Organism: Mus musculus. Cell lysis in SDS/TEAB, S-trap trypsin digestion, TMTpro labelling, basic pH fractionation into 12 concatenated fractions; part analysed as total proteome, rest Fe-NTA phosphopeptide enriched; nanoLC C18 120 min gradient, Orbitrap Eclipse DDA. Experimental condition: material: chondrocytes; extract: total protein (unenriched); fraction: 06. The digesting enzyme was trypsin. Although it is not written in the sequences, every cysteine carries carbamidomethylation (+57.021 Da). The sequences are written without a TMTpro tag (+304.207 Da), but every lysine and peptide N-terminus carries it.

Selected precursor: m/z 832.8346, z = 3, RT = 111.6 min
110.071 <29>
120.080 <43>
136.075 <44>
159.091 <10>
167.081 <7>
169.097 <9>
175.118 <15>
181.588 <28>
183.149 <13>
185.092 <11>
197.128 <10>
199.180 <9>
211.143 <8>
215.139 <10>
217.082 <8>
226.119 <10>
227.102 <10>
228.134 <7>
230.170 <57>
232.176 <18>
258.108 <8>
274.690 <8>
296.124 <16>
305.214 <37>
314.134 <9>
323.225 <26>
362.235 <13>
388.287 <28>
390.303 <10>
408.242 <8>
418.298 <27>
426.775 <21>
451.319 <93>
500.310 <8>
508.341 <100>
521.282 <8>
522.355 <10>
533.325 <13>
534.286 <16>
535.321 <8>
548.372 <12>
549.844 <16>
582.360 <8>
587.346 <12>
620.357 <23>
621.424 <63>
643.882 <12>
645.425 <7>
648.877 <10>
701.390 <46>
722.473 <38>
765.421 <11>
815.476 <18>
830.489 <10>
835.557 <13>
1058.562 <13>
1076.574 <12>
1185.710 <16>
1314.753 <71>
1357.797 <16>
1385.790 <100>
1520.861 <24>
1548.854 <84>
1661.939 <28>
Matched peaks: 451.32 (y1 +K), 508.34 (y2 +G), 621.42 (y3 +L), 722.47 (y4 +T), 835.56 (y5 +I), 426.78 (b2++ +KD), 500.31 (b3++ +F), 549.84 (b4++ +V), 1185.71 (b5 +S), 1314.75 (b6 +E), 1385.79 (b7 +A), 1548.85 (b8 +Y), 1661.94 (b9 +L), 648.88 (b6-H2O++), 1357.80 (a7), 1520.86 (a8), 197.13 (IT-H2O internal), 215.14 (IT internal), 217.08 (SE internal), 120.08 (imm F), 136.08 (imm Y), 305.21 (intact tag)
Top hit: KDFVSEAYLITLGK
Posterior probability: 60%
Other contenders: KDFVSEAYLLTLGK, 40%